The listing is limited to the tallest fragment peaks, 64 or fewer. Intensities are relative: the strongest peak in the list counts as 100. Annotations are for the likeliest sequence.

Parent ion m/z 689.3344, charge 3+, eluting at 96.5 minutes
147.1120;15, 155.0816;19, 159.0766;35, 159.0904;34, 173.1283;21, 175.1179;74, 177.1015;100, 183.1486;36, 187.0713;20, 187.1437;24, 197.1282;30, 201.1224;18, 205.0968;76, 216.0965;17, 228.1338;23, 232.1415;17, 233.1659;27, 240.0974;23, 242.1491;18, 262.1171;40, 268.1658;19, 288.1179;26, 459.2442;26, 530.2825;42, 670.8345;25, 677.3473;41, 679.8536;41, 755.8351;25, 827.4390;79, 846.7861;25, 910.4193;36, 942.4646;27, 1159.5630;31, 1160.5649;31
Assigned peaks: 177.10 is a_2; 205.10 is b_2; 175.12 is y_1; 530.28 is y_4; 677.35 is y_5; 262.12 is b_3; 1160.56 is y_10 M+1; 1159.56 is y_10; 459.24 is y_3
Peptide: GFGFIQQENGPDVFAHFR - fairly high, 90%
Chemical formula: C96H132N26O26
Monoisotopic mass: 2064.9806 Da
Precursor mass error: +0.4 ppm
Matched intensity: 40%
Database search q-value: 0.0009

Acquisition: Protease: trypsin. Mass spectrometer used: Q Exactive.